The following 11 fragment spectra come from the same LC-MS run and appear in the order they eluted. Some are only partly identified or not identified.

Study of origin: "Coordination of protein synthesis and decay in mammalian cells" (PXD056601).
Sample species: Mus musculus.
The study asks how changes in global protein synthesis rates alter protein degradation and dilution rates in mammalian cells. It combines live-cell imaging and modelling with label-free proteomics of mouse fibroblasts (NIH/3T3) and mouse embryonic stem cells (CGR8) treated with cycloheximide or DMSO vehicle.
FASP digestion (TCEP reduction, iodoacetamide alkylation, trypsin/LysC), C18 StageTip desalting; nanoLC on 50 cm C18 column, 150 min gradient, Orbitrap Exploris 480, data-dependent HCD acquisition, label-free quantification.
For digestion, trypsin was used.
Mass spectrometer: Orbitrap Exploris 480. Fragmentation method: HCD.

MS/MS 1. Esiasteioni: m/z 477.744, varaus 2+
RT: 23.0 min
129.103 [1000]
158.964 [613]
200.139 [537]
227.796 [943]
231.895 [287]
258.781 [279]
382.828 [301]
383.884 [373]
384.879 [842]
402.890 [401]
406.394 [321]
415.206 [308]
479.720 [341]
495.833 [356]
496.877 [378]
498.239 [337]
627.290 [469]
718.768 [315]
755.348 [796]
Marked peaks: none
Candidates, best first: no confident match

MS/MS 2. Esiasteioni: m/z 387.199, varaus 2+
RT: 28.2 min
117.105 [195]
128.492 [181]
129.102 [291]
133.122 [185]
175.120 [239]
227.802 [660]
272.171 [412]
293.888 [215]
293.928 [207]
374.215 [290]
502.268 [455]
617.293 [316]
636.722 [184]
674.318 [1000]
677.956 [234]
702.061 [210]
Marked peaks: {"175.120": "y1", "374.215": "y3", "502.268": "y4", "617.293": "y5", "674.318": "y6", "129.102": "a2"}
Candidates, best first:
#1 VGDQAQR, 95%
Explained intensity: 49% | Protein match: Actin-related protein 3 (Actr3, Q99JY9)

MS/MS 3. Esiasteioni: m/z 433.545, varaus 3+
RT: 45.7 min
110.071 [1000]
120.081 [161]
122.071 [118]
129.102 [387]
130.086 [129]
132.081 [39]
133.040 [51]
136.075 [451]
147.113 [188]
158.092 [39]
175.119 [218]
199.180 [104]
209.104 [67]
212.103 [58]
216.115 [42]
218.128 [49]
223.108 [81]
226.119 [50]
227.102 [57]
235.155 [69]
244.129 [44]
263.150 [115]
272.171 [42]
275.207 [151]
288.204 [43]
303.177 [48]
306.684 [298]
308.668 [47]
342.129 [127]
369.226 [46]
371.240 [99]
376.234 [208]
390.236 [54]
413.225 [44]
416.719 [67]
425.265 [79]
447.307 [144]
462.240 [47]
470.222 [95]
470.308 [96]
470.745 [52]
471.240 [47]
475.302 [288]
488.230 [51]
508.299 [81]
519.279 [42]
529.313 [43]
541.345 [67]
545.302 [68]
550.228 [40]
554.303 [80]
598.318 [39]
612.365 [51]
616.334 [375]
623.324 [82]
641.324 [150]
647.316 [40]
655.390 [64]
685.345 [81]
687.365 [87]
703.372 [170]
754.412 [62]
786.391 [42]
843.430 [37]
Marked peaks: none
Candidates, best first: unassigned

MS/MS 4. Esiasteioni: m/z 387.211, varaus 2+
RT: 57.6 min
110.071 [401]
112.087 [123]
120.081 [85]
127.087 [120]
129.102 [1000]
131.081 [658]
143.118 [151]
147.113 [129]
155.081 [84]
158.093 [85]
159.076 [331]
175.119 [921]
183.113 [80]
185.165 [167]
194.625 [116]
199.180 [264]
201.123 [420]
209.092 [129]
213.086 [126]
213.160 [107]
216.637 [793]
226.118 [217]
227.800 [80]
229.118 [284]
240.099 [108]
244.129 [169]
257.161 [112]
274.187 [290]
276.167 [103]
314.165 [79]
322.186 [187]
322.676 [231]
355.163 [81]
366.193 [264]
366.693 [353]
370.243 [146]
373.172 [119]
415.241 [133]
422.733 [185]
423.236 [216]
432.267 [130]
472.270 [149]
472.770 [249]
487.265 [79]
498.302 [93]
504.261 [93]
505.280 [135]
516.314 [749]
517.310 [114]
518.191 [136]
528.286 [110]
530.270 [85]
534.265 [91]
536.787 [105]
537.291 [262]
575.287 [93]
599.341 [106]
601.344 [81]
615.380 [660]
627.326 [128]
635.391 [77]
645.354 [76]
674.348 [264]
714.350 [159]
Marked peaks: {"175.119": "y1", "274.187": "y2", "674.348": "y6", "158.093": "y1-NH3", "257.161": "y2-NH3", "129.102": "a2", "112.087": "Imm-R-NH3"}
Candidates, best first:
#1 VGIDDVR, 35%

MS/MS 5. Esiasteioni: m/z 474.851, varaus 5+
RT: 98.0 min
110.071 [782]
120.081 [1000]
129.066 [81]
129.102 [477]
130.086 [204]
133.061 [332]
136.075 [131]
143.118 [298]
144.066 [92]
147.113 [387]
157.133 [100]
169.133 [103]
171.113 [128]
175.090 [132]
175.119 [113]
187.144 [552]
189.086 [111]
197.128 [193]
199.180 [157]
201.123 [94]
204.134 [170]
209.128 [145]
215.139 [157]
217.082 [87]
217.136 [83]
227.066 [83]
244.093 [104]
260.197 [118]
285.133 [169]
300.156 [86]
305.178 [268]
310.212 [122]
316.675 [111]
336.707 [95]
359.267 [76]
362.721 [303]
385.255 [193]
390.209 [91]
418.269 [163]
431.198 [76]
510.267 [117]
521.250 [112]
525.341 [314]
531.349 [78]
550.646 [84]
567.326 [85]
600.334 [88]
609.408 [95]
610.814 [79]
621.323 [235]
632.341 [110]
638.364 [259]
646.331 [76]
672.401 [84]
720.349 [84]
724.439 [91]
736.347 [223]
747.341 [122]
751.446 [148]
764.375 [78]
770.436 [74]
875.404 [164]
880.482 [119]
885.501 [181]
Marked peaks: none
Candidates, best first: unassigned

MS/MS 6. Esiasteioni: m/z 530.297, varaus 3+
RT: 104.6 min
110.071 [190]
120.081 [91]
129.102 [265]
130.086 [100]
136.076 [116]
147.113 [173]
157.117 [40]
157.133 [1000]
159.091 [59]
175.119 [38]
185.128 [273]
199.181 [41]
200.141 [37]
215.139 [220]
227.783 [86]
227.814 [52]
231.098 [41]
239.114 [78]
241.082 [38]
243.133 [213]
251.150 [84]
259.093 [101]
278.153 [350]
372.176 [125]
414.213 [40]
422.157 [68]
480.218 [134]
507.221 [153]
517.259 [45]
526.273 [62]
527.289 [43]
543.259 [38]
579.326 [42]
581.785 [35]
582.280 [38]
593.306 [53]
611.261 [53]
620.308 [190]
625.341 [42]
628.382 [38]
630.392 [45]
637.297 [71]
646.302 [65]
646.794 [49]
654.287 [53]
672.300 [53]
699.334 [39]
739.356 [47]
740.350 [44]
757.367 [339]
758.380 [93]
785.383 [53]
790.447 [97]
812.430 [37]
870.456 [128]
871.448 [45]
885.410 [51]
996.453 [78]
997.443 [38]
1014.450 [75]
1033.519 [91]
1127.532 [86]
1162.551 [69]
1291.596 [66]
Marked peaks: none
Candidates, best first: no peptide assigned
A peptide near this m/z would explain some peaks: AIIEEYLHLNDMK (3+, m/z 530.27): y1 147.113, b2 185.128, y2 278.153, y4 507.221, y5 620.308, y6 757.367, y7 870.456, y8 1033.519, y9 1162.551, y10 1291.596

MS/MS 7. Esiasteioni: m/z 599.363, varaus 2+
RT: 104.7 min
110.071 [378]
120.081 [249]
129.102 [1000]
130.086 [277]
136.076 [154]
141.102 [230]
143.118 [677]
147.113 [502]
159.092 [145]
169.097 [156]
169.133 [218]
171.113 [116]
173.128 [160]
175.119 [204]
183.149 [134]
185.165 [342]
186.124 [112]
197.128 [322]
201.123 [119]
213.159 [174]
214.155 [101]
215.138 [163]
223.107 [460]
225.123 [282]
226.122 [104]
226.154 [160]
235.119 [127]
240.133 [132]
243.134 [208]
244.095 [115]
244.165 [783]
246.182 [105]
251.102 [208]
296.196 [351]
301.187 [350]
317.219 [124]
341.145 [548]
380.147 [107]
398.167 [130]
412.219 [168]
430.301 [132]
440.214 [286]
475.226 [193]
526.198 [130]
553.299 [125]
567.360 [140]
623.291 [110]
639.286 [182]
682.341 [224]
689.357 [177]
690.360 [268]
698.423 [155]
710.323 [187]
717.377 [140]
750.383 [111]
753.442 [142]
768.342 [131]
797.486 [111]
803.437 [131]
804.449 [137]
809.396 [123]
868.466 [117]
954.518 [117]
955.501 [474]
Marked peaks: none
Candidates, best first: unknown

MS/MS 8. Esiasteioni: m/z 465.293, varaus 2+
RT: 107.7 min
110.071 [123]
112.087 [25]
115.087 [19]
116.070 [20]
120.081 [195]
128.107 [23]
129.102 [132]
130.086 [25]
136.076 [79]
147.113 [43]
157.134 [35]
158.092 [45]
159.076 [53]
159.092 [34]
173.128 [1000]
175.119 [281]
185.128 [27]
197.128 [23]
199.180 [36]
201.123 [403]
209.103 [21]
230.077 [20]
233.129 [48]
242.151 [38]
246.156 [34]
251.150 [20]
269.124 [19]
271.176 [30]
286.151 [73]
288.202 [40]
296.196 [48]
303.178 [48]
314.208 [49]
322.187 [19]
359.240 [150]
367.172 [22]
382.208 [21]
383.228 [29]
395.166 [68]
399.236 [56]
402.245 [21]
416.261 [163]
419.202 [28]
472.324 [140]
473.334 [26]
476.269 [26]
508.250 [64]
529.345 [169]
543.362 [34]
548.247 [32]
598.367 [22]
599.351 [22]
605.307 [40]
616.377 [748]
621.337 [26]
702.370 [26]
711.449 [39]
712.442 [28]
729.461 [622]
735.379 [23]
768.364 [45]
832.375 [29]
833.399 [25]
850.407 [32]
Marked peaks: {"175.119": "y1", "303.178": "y2", "416.261": "y3", "529.345": "y4", "616.377": "y5", "729.461": "y6", "201.123": "b2", "314.208": "b3", "158.092": "y1-NH3", "286.151": "y2-NH3", "399.236": "y3-NH3", "598.367": "y5-H2O", "599.351": "y5-NH3", "711.449": "y6-H2O", "296.196": "b3-H2O", "383.228": "b4-H2O", "173.128": "a2", "242.151": "internal LQ", "112.087": "Imm-R-NH3"}
Candidates, best first:
#1 SLLSILQR, 95%
Explained intensity: 66%
Probably mixed in: DAAHLLNDALAIR (3+, m/z 464.92): y2 288.202, y3 359.240, b4 395.166, y4 472.324, b5 508.250, y5 543.362, b6 621.337, b7 735.379, b8 850.407

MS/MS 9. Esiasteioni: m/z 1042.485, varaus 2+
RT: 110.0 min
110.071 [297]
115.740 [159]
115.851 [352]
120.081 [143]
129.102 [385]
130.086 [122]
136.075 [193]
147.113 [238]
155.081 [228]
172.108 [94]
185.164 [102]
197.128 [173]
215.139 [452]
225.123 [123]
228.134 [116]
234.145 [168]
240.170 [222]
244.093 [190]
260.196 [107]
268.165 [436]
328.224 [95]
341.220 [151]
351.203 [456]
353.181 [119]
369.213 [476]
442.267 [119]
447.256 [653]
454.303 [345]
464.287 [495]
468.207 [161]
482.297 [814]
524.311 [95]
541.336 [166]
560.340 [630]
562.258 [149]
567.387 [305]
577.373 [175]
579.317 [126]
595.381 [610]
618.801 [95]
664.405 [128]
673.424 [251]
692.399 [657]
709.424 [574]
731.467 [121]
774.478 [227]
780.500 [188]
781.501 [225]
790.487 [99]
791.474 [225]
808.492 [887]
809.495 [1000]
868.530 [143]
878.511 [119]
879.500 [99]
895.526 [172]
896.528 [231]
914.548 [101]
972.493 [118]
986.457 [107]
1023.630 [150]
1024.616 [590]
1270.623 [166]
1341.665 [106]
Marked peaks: none
Candidates, best first: none found

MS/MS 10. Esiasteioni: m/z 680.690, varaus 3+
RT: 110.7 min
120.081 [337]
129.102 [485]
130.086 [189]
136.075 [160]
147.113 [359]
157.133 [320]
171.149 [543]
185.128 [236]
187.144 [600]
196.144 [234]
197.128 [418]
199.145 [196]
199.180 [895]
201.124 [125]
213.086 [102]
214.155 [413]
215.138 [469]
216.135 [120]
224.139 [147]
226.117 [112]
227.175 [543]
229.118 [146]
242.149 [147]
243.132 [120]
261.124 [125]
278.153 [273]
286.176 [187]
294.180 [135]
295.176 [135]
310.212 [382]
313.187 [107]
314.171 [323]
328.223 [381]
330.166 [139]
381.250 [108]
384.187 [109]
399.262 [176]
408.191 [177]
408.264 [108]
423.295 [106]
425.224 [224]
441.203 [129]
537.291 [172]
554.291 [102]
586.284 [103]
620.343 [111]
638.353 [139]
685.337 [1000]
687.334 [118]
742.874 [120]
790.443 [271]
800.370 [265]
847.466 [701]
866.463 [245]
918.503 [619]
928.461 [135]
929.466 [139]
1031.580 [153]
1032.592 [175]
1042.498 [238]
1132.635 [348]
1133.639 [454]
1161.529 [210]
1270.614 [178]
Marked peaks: none
Candidates, best first: unidentified
A peptide near this m/z would explain some peaks: IITLAGPTNAIFK (2+, m/z 679.90): y1 147.113, b2 227.175, y2 294.180, b3 328.223, y7 790.443, y8 847.466, y9 918.503, y11 1132.635

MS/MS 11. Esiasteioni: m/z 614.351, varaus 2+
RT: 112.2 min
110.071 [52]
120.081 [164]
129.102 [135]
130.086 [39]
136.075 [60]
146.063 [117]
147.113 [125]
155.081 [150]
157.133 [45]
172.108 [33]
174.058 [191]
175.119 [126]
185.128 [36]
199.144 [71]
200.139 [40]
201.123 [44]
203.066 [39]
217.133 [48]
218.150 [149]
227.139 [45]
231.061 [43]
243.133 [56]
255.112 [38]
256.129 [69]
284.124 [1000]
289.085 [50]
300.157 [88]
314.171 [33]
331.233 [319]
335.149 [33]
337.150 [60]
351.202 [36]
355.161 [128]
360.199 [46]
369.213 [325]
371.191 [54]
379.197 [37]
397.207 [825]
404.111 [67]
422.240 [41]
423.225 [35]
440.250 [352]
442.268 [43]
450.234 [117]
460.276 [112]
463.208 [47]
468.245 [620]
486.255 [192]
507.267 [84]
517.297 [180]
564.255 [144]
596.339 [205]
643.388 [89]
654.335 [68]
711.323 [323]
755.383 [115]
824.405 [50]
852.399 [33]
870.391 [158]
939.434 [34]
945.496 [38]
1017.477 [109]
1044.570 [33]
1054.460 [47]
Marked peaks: none
Candidates, best first: unassigned
A peptide near this m/z would explain some peaks: NPFDTFFGQR (2+, m/z 614.79): y1 175.119, y3 360.199, y4 507.267, y5 654.335, y6 755.383, y8 1017.477, b9 1054.460